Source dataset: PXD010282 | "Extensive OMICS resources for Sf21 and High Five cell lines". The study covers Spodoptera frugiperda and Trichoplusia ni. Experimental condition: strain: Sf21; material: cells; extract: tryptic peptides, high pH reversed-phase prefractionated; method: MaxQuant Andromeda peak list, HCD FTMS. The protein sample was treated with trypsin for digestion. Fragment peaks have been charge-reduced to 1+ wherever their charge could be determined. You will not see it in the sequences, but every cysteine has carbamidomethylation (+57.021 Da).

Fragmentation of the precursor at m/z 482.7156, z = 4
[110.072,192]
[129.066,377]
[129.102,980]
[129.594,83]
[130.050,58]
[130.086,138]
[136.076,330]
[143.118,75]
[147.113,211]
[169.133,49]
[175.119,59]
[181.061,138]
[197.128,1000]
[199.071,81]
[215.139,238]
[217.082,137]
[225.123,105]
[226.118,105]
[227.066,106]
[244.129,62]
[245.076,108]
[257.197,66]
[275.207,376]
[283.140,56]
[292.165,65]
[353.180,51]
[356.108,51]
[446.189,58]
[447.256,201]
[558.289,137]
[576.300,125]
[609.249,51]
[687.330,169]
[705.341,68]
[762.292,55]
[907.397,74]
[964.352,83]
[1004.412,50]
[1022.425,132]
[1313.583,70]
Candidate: EIQDEYKDSDEEGDKK (99%)
Elemental formula: C79H122N20O36
Mass error: +0.1 ppm
Cleavages seen: 8 of 15
Precursor neutral mass: 1926.833 Da
Residues the ladder does not order: E1-E5, Y6-K7, S9-D10, G13-D14
Assignments: 129.102 [y1-H2O] | 275.207 [y2] | 136.076 [immonium Y] | 215.139 [a2] | 147.113 [y1] | 447.256 [y4] | 687.330 [y6-H2O] | 130.086 [y1-NH3] | 558.289 [y5-H2O] | 1022.425 [y9] | 576.300 [y5] | 225.123 [b2-H2O] | 129.594 [y2-NH3 2+] | 907.397 [y8] | 1313.583 [y11] | 705.341 [y6] | 257.197 [y2-H2O] | 446.189 [int KDSD] | 1004.412 [b8-NH3]